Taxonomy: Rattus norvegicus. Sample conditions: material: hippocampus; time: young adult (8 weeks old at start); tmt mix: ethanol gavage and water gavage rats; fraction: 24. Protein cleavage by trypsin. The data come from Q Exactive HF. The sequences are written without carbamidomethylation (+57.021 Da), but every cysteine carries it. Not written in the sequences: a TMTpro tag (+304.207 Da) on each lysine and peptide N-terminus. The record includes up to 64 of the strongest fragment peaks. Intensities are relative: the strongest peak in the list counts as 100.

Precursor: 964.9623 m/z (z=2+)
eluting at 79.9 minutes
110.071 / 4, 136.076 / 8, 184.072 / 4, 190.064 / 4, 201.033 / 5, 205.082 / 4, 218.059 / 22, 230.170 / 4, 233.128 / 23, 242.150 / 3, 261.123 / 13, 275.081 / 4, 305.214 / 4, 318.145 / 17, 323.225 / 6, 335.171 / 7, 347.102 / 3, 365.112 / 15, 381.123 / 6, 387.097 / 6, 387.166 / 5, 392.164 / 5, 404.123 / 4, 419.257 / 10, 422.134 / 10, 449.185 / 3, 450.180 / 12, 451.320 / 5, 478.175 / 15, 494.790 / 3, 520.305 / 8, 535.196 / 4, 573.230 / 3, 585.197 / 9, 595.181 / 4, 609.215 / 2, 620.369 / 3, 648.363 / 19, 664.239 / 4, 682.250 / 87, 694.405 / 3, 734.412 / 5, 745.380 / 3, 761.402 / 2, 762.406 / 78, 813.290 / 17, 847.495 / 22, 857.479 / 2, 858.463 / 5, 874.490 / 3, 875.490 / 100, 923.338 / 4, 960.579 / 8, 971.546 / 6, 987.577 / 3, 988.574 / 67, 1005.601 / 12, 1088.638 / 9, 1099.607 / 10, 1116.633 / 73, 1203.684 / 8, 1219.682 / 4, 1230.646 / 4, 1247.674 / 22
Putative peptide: NTQNLIQMPYGCGE
Certainty: probable
Other contenders: none found
Modifications: only the fixed ones
Mass error: +0.4 ppm
Matched intensity: 88%
Cleavages seen: 12 of 13
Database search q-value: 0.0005
Neutral mass: 1927.910 Da
Fragment matches:
  136.08 immonium Y
  190.06 GC-28 internal
  205.08 y2
  218.06 GC internal
  233.13 PY-28 internal
  242.15 IQ internal
  261.12 PY internal
  275.08 GCG internal
  305.21 intact tag
  318.15 PYG internal
  347.10 y3-18
  365.11 y3
  381.12 YGC internal
  392.16 MPY internal
  404.12 y4-18
  419.26 b1
  422.13 y4
  449.19 MPYG internal
  478.18 PYGC internal
  520.31 b2
  535.20 PYGCG internal
  585.20 y5
  620.37 a3
  648.36 b3
  664.24 y6-18
  682.25 y6
  734.41 a4
  745.38 b4-17
  762.41 b4
  813.29 y7
  847.50 a5
  857.48 b5-18
  858.46 b5-17
  875.49 b5
  923.34 y8-18
  960.58 a6
  971.55 b6-17
  988.57 b6
  1088.64 a7
  1099.61 b7-17
  1116.63 b7
  1219.68 a8
  1230.65 b8-17
  1247.67 b8